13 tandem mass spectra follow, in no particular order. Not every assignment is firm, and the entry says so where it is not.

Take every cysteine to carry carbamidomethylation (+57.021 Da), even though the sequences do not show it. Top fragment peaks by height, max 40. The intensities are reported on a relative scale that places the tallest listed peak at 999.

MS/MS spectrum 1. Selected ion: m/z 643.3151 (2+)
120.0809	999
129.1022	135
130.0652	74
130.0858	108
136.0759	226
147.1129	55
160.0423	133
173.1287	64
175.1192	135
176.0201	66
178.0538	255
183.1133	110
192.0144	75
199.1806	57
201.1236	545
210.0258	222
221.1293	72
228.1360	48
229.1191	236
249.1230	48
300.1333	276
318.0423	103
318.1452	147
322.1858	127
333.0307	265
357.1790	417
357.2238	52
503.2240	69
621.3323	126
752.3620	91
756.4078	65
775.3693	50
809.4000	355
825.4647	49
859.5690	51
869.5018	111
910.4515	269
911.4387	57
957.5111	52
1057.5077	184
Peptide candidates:
- EVFTGMGIEFR [99%]
Elemental formula: C58H88N14O17S
What each peak is: 120.08 Imm-F; 175.12 y1; 201.12 a2; 221.13 FT-CO internal; 229.12 b2; 249.12 FT internal; 322.19 y2; 621.33 y5; 752.36 y6; 809.40 y7; 910.45 y8; 1057.51 y9

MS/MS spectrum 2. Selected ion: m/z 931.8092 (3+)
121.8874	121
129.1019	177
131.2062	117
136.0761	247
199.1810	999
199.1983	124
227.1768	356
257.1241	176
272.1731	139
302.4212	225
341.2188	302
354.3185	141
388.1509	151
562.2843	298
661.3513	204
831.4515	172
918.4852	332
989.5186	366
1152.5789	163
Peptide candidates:
- IINAATDEVKEIESQYASGLVTQGEK [90%]
Elemental formula: C120H197N31O45
What each peak is: 129.10 y1-H2O; 136.08 Imm-Y; 199.18 a2; 227.18 b2; 257.12 NAA internal; 341.22 b3; 562.28 y5; 661.35 y6; 831.45 y8; 918.49 y9; 989.52 y10; 1152.58 y11

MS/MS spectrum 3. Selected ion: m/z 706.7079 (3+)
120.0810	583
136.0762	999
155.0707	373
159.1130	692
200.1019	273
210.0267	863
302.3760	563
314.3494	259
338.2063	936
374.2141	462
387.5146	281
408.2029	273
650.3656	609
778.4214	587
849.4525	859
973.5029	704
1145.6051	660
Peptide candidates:
- [-17.0265]-QLLLDVGHNPQAAQYLAQR [90%]
Elemental formula: C94H148N28O28
What each peak is: 136.08 Imm-Y; 200.10 QA internal; 338.21 b3; 374.21 y3; 650.37 y5; 778.42 y6; 849.45 y7; 973.50 b9; 1145.61 y10

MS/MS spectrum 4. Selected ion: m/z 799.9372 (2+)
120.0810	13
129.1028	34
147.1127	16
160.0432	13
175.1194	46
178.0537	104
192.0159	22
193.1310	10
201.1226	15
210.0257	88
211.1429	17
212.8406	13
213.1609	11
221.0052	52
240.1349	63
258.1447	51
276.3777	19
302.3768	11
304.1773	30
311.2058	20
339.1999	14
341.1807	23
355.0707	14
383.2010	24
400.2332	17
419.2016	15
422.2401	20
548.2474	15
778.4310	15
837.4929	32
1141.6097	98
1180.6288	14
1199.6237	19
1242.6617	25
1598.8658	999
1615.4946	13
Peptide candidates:
- FRDEITPIQVPQR [90%]
Elemental formula: C71H115N21O21
What each peak is: 120.08 Imm-F; 175.12 y1; 304.18 b2; 383.20 y3-NH3; 400.23 y3; 419.20 b3; 548.25 b4; 837.49 y7; 1199.62 b10; 1598.87 parent

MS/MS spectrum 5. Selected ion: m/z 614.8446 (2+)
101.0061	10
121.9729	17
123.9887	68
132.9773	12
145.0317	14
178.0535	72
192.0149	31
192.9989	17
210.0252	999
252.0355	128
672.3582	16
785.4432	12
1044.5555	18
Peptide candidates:
- IAPDDSVTVIAK [60%]
- something else [40%]
What each peak is: 1044.56 y10

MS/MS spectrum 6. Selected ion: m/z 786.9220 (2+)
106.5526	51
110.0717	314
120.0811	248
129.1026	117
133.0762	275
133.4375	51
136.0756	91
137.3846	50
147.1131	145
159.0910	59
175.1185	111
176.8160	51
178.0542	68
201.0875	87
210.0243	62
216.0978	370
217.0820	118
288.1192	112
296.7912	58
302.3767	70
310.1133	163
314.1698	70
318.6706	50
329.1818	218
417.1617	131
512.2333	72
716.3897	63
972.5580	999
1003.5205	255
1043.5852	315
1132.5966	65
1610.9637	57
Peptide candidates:
- SEAELAPFLAIQQR [90%]
Elemental formula: C70H113N19O22
What each peak is: 120.08 Imm-F; 175.12 y1; 201.09 EA internal; 217.08 b2; 288.12 b3; 314.17 AEL internal; 417.16 b4; 512.23 b5-H2O; 972.56 y8

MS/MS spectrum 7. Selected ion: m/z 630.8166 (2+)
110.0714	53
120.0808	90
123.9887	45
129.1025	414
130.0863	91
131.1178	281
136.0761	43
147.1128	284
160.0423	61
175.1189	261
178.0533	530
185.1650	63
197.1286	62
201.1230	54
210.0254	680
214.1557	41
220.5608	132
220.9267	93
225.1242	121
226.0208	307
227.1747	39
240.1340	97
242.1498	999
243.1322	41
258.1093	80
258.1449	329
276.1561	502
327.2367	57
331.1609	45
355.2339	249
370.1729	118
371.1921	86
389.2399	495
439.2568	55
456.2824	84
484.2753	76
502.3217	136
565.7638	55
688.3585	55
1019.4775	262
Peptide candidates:
- LQNCNELLEK [99%]
Elemental formula: C52H89N15O19S
Protein's organism: Homo sapiens
What each peak is: 129.10 y1-H2O; 130.09 y1-NH3; 147.11 y1; 214.16 a2; 225.12 b2-NH3; 227.17 LL internal; 242.15 b2; 243.13 EL internal; 258.14 y2-H2O; 276.16 y2; 389.24 y3; 502.32 y4; 565.76 y9-NH3++; 1019.48 y8

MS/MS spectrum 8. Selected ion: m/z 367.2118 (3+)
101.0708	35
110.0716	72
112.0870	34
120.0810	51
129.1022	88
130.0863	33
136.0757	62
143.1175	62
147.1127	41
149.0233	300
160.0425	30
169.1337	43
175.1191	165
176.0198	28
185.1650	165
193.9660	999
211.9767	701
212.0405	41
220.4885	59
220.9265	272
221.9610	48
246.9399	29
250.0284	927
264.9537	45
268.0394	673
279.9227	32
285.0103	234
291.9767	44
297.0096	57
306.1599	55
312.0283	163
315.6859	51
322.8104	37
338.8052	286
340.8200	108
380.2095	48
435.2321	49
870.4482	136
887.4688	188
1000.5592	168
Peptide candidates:
- VLQEGEIRR [90%]
Elemental formula: C46H82N16O15
What each peak is: 101.07 Imm-Q; 112.09 Imm-R-NH3; 175.12 y1; 185.17 a2; 315.69 y5++; 380.21 y6++; 435.23 y7-H2O++; 870.45 y7-NH3; 887.47 y7; 1000.56 y8

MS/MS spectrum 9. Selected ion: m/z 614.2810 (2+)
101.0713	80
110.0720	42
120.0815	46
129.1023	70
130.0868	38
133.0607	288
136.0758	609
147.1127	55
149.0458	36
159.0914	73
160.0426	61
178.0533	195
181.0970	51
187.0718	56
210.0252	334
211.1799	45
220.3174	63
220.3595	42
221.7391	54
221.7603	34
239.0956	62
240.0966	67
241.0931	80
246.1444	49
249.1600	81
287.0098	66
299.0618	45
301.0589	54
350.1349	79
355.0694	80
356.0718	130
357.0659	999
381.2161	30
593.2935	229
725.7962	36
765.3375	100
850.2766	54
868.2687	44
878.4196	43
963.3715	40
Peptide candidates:
- ADYLGDPDFSK [99%]
Elemental formula: C55H78N12O20
What each peak is: 120.08 Imm-F; 129.10 y1-H2O; 130.09 y1-NH3; 136.08 Imm-Y; 147.11 y1; 187.07 b2; 350.13 b3; 381.22 y3; 593.29 y5; 765.34 y7; 878.42 y8

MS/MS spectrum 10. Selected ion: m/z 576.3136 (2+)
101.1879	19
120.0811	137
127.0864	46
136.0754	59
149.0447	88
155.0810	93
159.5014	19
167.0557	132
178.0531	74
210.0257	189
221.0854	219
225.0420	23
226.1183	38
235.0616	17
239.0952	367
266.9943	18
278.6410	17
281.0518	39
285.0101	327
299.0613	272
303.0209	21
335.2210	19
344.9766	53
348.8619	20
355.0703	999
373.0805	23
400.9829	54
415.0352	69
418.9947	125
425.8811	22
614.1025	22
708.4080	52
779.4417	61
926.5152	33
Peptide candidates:
- GPAFAFSLVSR [90%]
Elemental formula: C54H82N14O14
What each peak is: 120.08 Imm-F; 127.09 a2; 155.08 b2; 226.12 b3; 708.41 y6; 779.44 y7; 926.52 y8

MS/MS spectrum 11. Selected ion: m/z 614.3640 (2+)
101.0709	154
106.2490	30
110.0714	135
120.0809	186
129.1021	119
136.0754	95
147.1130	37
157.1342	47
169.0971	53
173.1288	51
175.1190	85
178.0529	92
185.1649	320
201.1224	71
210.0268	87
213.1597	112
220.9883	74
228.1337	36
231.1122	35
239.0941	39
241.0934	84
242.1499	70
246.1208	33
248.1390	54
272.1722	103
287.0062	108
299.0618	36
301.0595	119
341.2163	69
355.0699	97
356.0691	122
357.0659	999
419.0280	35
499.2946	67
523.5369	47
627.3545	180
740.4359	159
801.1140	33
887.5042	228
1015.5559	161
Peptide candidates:
- LVQFLQLNPR [99%]
Elemental formula: C57H94N16O14
What each peak is: 101.07 Imm-Q; 120.08 Imm-F; 175.12 y1; 185.16 a2; 213.16 b2; 272.17 y2; 341.22 b3; 499.29 y4; 627.35 y5; 740.44 y6; 887.50 y7; 1015.56 y8

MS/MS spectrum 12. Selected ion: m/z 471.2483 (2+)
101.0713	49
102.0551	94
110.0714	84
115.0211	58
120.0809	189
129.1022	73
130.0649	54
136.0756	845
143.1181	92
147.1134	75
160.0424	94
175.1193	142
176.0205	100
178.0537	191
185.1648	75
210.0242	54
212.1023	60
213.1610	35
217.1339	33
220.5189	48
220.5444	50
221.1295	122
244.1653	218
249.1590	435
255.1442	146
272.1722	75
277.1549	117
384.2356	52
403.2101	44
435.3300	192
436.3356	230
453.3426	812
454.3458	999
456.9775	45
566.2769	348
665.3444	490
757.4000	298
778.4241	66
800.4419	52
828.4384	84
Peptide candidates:
- YLVYMPR [99%]
Elemental formula: C45H68N10O10S
What each peak is: 136.08 Imm-Y; 175.12 y1; 249.16 a2; 255.14 y2-NH3; 272.17 y2; 277.15 b2; 403.21 y3; 566.28 y4; 665.34 y5; 778.42 y6

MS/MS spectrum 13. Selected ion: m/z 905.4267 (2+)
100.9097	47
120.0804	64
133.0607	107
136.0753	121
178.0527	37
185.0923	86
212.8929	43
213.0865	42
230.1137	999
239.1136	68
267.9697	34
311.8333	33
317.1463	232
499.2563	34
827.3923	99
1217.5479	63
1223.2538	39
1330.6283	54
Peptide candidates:
- THFIDGGVFDQIYSPN [90%]
Elemental formula: C83H116N20O26
What each peak is: 120.08 Imm-F; 133.06 y1; 136.08 Imm-Y; 185.09 SP internal; 213.09 y2-NH3; 230.11 y2; 239.11 b2; 317.15 y3; 827.39 b8; 1217.55 b11; 1330.63 b12

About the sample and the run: Enzymatic digestion was performed using trypsin. The measurements were made on Orbitrap Fusion. Processing: isotope clusters collapsed and converted to charge 1; other peaks left as measured.